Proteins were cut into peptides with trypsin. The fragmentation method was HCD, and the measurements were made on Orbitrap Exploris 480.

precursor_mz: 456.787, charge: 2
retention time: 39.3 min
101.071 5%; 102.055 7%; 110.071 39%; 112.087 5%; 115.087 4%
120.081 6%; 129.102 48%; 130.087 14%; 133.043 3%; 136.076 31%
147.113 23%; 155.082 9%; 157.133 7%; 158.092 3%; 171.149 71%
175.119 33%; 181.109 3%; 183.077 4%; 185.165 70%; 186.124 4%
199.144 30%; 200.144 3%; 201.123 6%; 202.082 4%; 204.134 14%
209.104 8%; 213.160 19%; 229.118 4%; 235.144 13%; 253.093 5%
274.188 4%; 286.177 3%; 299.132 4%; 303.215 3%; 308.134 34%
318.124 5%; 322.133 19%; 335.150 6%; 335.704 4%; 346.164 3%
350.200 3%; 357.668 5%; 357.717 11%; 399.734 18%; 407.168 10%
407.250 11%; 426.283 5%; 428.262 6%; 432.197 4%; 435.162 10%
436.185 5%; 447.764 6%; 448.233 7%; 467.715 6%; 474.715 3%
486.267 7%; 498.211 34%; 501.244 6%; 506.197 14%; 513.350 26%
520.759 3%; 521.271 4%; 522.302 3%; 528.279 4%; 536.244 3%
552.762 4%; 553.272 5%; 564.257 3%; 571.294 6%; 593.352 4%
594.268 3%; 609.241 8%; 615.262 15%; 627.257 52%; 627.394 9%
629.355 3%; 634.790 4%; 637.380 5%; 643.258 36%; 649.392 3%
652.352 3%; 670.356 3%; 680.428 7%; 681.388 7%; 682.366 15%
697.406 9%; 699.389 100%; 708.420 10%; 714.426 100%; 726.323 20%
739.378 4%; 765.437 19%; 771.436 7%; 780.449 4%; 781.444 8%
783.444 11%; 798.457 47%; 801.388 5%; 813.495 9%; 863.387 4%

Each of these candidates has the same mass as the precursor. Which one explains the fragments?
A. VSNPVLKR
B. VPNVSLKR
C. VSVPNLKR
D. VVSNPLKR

Answer: D

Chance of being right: 99%
Annotated peaks:
175.119	y(1) +R
303.215	y(2) +K
513.350	y(4) +PL
627.394	y(5) +N
714.426	y(6) +S
357.717	y(6)++
813.495	y(7) +V
407.250	y(7)++
199.144	b(2) +VV
286.177	b(3) +S
158.092	y(1)-NH3
697.406	y(6)-NH3
171.149	a(2)
112.087	imm(R-NH3)